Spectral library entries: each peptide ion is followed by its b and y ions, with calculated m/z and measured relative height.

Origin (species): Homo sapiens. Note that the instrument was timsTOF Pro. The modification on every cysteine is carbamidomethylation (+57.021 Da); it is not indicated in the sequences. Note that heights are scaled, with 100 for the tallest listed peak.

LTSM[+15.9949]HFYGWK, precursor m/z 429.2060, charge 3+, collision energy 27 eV
390.214 [64] y3
419.206 [96] y6^2+
492.723 [100] y7^2+
553.277 [31] y4
570.253 [76] b9^2+
700.345 [37] y5
837.404 [51] y6

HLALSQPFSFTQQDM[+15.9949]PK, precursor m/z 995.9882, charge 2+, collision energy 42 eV
244.166 [71] y2
251.150 [66] b2
322.187 [80] b3
435.271 [71] b4
506.228 [64] y4
522.303 [100] b5
650.362 [59] b6
747.415 [47] b7
894.483 [26] b8
981.515 [11] b9
1010.461 [47] y8
1097.493 [62] y9
1341.614 [72] y11
1556.705 [11] y13

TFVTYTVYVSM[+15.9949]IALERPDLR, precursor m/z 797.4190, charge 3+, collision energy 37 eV
249.123 [41] b2
288.203 [68] y2
348.192 [39] b3
449.239 [15] b4
500.283 [53] y4
612.303 [7] b5
656.384 [31] y5
658.853 [73] y11^2+
708.387 [7] y12^2+
713.350 [30] b6
789.919 [48] y13^2+
839.453 [51] y14^2+
889.977 [100] y15^2+
971.509 [21] y16^2+
1022.033 [47] y17^2+
1071.567 [32] y18^2+
1082.632 [22] y9

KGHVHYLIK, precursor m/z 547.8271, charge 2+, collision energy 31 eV
260.197 [16] y2
323.183 [26] b3
373.281 [10] y3
422.251 [19] b4
536.344 [52] y4
559.310 [38] b5
673.403 [88] y5
722.373 [100] b6
772.472 [42] y6
835.457 [43] b7
909.531 [11] y7
948.541 [40] b8
966.552 [19] y8

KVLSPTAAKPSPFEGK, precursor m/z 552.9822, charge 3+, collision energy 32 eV
341.255 [45] b3
428.287 [60] b4
480.245 [38] y4
577.298 [91] y5
615.330 [57] y12^2+
626.387 [10] b6
658.846 [35] y13^2+
664.330 [20] y6
697.424 [61] b7
761.383 [100] y7
764.922 [40] y15^2+
768.461 [10] b8
889.478 [41] y8
960.515 [59] y9
1031.552 [69] y10
1132.600 [47] y11

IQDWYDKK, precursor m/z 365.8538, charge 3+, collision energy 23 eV
275.208 [43] y2
357.177 [100] b3
390.235 [75] y3
427.706 [85] y6^2+
553.298 [96] y4
739.377 [49] y5
854.404 [30] y6

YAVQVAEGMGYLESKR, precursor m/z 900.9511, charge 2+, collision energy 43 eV
334.176 [38] b3
462.235 [29] b4
561.303 [100] b5
632.340 [37] b6
632.373 [25] y5
818.404 [13] b8
983.498 [30] y8
1169.530 [41] b11
1169.562 [31] y10
1240.599 [37] y11

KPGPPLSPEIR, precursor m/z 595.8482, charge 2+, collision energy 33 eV
226.155 [44] b2
283.176 [90] b3
288.203 [49] y2
417.246 [53] y3
514.298 [37] y4
590.366 [24] b6
601.330 [37] y5
714.414 [18] y6
811.467 [63] y7
903.493 [17] b9
908.520 [28] y8
965.541 [100] y9
1062.594 [33] y10

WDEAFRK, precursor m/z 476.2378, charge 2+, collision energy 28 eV
302.114 [63] b2
303.214 [59] y2
431.156 [36] b3
450.282 [51] y3
521.319 [86] y4
650.362 [100] y5
765.389 [60] y6
805.363 [21] b6

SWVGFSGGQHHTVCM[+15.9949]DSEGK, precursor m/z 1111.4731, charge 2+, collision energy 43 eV
333.177 [38] y3
420.209 [100] y4
682.271 [95] y6
842.302 [29] y7
941.370 [50] y8
1042.418 [66] y9